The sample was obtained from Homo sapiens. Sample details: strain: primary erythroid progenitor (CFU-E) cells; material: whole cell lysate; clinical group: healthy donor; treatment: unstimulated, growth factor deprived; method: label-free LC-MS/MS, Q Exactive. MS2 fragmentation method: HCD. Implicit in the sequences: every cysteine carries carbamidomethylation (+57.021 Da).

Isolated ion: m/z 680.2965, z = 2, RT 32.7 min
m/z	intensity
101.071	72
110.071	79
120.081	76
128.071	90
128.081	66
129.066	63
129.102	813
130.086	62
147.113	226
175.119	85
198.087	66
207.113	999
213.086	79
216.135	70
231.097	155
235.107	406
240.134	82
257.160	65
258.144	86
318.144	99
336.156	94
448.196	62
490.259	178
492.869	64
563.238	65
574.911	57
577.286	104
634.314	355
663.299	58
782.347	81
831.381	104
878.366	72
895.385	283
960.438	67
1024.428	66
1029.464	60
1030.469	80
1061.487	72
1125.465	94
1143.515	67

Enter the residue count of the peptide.
12 residues in total.

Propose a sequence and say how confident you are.
SFTENM(ox)GSSQQK
Confidence in the match: 0.99

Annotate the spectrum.
| m/z | ion |
|---|---|
| 101.071 | Imm-Q |
| 120.081 | Imm-F |
| 129.102 | y(1)-H2O |
| 130.086 | y(1)-NH3 |
| 147.113 | y(1) |
| 207.113 | a(2) |
| 213.086 | internal TE-H2O |
| 231.097 | internal TE |
| 235.107 | b(2) |
| 257.160 | y(2)-H2O |
| 258.144 | y(2)-NH3 |
| 318.144 | b(3)-H2O |
| 336.156 | b(3) |
| 448.196 | y(8)(2+) |
| 490.259 | y(4) |
| 563.238 | y(10)(2+) |
| 577.286 | y(5) |
| 634.314 | y(6) |
| 878.366 | y(8)-NH3 |
| 895.385 | y(8) |
| 1024.428 | y(9) |
| 1125.465 | y(10) |

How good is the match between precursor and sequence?
Error +0.9 ppm vs. calculated m/z 680.2959.